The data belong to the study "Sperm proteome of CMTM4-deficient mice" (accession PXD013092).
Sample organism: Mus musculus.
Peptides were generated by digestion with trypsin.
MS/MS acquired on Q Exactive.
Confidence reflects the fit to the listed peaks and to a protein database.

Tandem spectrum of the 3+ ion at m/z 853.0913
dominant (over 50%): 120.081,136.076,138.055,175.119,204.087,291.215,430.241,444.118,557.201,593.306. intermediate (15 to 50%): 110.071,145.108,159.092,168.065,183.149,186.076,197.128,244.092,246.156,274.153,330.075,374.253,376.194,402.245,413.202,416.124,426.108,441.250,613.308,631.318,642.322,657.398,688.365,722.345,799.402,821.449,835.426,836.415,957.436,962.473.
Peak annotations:
175.12	y1 +R
957.44	y7
376.19	b3 +(itraq4)-SGS
631.32	b6 +PGT
799.40	b8 +PA
962.47	b9 +Y
613.31	b6-18
413.20	internal PLSD
120.08	imm(F)
136.08	imm(Y)
145.11	tag ion
Peptide: (itraq4)-SGSPGTPAYPLSDLLFQSYQER (prob. 90%)
PTMs: an iTRAQ 4-plex tag on the N-terminus
Bond coverage: 6 of 21
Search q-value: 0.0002
From protein: Coiled-coil domain-containing protein 97 (Ccdc97, Q9DBT3)
Protein positions: 210-231
Taxon: Mus musculus
Stretches of unproven order: S1-S3, P4-T6, P7-A8, P10-L15, F16-E21